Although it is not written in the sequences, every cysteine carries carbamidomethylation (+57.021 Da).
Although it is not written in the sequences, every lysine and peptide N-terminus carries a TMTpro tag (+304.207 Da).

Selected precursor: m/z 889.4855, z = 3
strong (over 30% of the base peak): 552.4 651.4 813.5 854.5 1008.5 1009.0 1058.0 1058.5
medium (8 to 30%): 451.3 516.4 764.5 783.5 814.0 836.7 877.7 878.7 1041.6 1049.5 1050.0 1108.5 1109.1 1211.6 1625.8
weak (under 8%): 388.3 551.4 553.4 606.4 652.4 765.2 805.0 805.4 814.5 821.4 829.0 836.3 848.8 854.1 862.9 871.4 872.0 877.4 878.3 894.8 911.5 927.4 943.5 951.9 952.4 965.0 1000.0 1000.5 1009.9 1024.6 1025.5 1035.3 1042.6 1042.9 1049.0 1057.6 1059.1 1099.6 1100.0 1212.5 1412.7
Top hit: YTTIQNWSNNVYNLVTK (0.99)
Modified residues: only the fixed ones
Calculated mass: 2665.4361 Da
Mass error: -0.5 ppm
Explained intensity: 58%
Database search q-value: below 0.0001
Peaks accounted for:
ion	m/z
y1	451.3
b2-H2O	551.4
y2	552.4
y2+i	553.4
y3	651.4
y4	764.5
b4	783.5
b11^2	813.5
y11^2	821.4
y12^2 or y5	878.7
b5	911.5
b13^2	951.9
b14^2	1008.5
y6-NH3	1024.6
y6	1041.6
y6+i	1042.6
y15^2	1049.5
b15^2	1058.0
b16-H2O^2	1099.6
b16^2	1108.5
b7	1211.6
b7+i	1212.5
b9	1412.7
b11	1625.8

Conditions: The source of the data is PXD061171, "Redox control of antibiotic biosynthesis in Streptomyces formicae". This sample is of Streptomyces formicae origin. Conditions of this sample: material: whole-cell biomass; medium: SFM agar; time: 5 days growth. Peptides were generated by digestion with trypsin. How were the spectra acquired? On Orbitrap Eclipse, using CID. Fragments were measured at unit resolution, so match them within 0.5 m/z.